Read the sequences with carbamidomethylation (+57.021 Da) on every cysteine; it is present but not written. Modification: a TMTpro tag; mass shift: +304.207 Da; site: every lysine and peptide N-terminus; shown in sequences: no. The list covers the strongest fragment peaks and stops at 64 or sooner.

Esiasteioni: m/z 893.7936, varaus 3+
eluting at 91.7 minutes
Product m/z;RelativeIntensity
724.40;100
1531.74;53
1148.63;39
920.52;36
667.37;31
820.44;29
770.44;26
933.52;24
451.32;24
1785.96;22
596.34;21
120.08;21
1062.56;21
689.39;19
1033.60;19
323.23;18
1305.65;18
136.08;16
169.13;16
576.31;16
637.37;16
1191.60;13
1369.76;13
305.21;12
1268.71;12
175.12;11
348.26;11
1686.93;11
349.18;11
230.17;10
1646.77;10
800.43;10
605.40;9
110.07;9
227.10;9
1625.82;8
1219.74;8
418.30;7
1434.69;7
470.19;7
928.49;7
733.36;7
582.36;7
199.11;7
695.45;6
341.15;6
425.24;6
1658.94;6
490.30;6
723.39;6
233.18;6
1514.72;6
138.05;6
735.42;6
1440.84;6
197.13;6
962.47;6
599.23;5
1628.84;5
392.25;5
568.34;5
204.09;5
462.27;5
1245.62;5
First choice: SGFAGPVIDPENEELMLNISSR - 0.99
PTMs: only the fixed ones; Molecular formula: C110[13C]7H188N28[15N]2O39S; Theoretical neutral mass: 2678.3546 Da; Error: +1.6 ppm; Share of listed intensity explained: 65%; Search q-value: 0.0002; Observed mass: 2678.359 Da; Residues the ladder does not order: G2-F3, P6-V7
Assigned peaks:
m/z 175.12: y1 +R
m/z 349.18: y3 +SS
m/z 462.27: y4 +I
m/z 576.31: y5 +N
m/z 689.39: y6 +L
m/z 820.44: y7 +M
m/z 933.52: y8 +L
m/z 1062.56: y9 +E
m/z 1191.60: y10 +E
m/z 1305.65: y11 +N
m/z 1434.69: y12 +E
m/z 1531.74: y13 +P
m/z 1646.77: y14 +D
m/z 392.25: b1 +S
m/z 596.34: b3 +GF
m/z 667.37: b4 +A
m/z 724.40: b5 +G
m/z 920.52: b7 +PV
m/z 1033.60: b8 +I
m/z 1148.63: b9 +D
m/z 1514.72: y13-NH3
m/z 568.34: a3
m/z 169.13: internal-PV-CO
m/z 197.13: internal-PV
m/z 199.11: internal-PE-CO
m/z 227.10: internal-PE
m/z 341.15: internal-PEN
m/z 425.24: internal-PVID
m/z 470.19: internal-PENE
m/z 599.23: internal-PENEE
m/z 120.08: immonium F
m/z 305.21: intact tag

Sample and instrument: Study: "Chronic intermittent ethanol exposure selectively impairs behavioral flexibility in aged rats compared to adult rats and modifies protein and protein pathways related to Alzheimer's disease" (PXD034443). organism=Rattus norvegicus. Conditions of this sample: material: hippocampus; time: aged (70 weeks old at start); tmt mix: ethanol gavage and water gavage rats; fraction: 20. Digestion protease: trypsin. For these measurements the instrument was Q Exactive HF.